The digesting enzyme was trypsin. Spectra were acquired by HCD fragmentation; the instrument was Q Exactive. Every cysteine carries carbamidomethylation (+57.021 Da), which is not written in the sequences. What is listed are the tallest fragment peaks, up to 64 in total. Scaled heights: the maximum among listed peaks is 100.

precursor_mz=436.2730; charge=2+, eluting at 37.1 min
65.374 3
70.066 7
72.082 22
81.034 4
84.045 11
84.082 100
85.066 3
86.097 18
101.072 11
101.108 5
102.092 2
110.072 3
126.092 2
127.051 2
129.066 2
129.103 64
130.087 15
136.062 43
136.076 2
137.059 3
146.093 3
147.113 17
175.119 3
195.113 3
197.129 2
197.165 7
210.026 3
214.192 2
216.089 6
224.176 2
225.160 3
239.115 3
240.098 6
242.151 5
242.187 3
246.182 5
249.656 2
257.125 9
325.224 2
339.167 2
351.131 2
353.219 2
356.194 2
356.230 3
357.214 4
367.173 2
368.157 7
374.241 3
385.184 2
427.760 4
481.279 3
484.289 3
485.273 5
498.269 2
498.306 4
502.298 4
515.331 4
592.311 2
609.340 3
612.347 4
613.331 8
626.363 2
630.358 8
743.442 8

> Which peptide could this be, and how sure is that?
KLQQQVK (very strong, 99%)

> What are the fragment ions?
72.082 → imm. V
84.045 → imm. Q-NH3
84.082 → imm. K-NH3
86.097 → imm. L/I
101.072 → imm. Q
101.108 → a1
129.103 → y1-H2O
130.087 → y1-NH3
147.113 → y1
214.192 → a2
224.176 → b2-H2O
225.160 → b2-NH3
242.187 → b2
246.182 → y2
249.656 → b4 2+
353.219 → b3-NH3
356.194 → internal-QQV
356.230 → y3-H2O
357.214 → y3-NH3
374.241 → y3
385.184 → internal-QQQ
427.760 → prec-NH3 2+
481.279 → b4-NH3
484.289 → y4-H2O
485.273 → y4-NH3
498.269 → internal-LQQQ
498.306 → b4
502.298 → y4
609.340 → b5-NH3
613.331 → y5-NH3
626.363 → b5
630.358 → y5
743.442 → y6

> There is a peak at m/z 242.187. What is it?
What appears at m/z 242.187 is b2, namely the first 2 residues (KL), charge 1+.

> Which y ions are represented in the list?
y1, y2, y3, y4, y5 and y6.

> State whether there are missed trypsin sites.
1 in total, after K1.

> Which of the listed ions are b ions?
b2, b4 and b5.